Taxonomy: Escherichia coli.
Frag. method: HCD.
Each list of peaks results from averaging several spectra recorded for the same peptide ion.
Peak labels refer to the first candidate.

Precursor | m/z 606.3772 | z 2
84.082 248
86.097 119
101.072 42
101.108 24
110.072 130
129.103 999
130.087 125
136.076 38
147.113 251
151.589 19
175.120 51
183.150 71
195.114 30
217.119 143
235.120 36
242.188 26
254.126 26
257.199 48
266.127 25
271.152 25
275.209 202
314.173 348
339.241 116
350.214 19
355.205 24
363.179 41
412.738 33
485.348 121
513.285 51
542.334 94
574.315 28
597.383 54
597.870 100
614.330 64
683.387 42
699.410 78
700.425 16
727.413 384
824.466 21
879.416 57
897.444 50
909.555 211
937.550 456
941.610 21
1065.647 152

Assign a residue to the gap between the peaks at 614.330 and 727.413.
Gap: 113.083 | Match: leucine or isoleucine (L/I) | Residue mass: 113.084

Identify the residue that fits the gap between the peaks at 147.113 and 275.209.
They sit 128.096 apart, and that matches lysine (K) (residue mass 128.095).

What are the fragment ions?
84.082 is Imm-K-NH3 | 86.097 is Imm-L/I | 101.108 is Imm-K | 129.103 is y1-H2O+ | 130.087 is y1-NH3+ | 147.113 is y1+ | 242.188 is internal-LK | 254.126 is b2-NH3+ | 257.199 is y2-H2O+ | 271.152 is b2+ | 275.209 is y2+ | 339.241 is internal-PLK | 355.205 is b6-H2O++ | 412.738 is b7++ | 485.348 is y4+ | 513.285 is b4+ | 597.870 is prec-NH3++ | 614.330 is b5+ | 699.410 is a6+ | 700.425 is a6+ iso1 | 727.413 is b6+ | 824.466 is b7+ | 909.555 is a8+ | 937.550 is b8+ | 941.610 is y8+ | 1065.647 is b9+

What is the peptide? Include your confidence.
NRLETLPLKK
Confidence: 0.99